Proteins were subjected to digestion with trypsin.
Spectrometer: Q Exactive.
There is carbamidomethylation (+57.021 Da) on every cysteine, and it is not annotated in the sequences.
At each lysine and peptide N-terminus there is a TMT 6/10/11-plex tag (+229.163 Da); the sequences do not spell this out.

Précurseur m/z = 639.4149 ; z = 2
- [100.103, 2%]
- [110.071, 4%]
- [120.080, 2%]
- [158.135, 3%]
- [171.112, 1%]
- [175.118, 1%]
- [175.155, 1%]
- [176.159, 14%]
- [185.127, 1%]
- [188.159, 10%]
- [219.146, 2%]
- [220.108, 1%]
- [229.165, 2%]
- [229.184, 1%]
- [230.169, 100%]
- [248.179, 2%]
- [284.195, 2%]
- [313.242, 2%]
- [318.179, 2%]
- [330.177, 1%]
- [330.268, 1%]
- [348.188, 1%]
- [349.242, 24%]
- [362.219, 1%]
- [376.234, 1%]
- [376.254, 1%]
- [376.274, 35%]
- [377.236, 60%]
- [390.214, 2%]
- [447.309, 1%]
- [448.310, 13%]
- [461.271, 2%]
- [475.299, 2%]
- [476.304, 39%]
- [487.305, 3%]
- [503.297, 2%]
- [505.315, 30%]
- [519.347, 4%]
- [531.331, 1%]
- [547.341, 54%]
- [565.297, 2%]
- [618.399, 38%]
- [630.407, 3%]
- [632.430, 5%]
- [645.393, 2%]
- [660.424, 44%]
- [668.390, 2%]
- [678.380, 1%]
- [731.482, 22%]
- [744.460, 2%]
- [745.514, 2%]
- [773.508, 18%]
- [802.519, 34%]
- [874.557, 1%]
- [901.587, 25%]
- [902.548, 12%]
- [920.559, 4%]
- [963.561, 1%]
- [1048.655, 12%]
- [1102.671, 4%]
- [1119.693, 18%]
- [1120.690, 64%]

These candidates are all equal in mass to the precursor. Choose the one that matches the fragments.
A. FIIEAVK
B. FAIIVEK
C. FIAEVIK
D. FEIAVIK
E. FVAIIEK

Which one? E, FVAIIEK. Matching b and y ions: 4 for A, 6 for B, 4 for C, 4 for D and 12 for E.

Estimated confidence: almost certain, 99%
Peak annotations: 120.080 -> Imm-F, 171.112 -> internal-VA, 185.127 -> internal-AI, 230.169 -> intact tag, 284.195 -> internal-VAI, 349.242 -> a1, 376.274 -> y1, 377.236 -> b1, 448.310 -> a2, 476.304 -> b2, 487.305 -> y2-H2O, 505.315 -> y2, 519.347 -> a3, 547.341 -> b3, 618.399 -> y3, 630.407 -> p-H2O(2+), 632.430 -> a4, 660.424 -> b4, 731.482 -> y4, 745.514 -> a5, 773.508 -> b5, 802.519 -> y5, 874.557 -> a6, 901.587 -> y6, 902.548 -> b6